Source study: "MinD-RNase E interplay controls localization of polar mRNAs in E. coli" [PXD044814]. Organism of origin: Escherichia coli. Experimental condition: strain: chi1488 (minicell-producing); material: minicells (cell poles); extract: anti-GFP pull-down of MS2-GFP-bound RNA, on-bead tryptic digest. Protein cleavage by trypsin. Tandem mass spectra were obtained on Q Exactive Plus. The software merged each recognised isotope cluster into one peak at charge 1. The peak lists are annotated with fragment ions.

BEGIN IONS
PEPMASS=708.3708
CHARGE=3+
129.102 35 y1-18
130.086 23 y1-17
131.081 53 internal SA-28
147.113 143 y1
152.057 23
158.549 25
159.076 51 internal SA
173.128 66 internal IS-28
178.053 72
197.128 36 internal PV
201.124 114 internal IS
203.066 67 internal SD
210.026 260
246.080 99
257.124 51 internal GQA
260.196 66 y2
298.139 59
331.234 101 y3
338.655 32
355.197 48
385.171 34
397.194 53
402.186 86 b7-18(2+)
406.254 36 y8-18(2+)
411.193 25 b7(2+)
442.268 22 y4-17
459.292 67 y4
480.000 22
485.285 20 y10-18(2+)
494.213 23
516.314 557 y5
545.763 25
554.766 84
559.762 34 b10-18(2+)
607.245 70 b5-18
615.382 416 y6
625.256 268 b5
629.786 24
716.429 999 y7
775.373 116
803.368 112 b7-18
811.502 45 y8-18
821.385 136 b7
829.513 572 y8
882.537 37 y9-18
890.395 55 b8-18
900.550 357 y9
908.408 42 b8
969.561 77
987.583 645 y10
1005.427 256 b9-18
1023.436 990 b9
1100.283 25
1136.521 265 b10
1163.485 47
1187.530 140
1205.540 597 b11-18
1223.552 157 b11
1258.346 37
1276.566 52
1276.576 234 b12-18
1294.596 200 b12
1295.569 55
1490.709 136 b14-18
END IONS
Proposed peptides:
1. EEQHTPVSDISALTVGQALK	0.99
Modified residues: none; Calculated monoisotopic mass: 2122.0906 Da; Precursor error: -0.0 ppm; Share of listed intensity explained: 85%; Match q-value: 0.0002; Protein match: RNA chaperone ProQ (proQ, Q8XCM4); Location: 174-193; Taxon: Escherichia coli; Precursor neutral mass: 2122.091 Da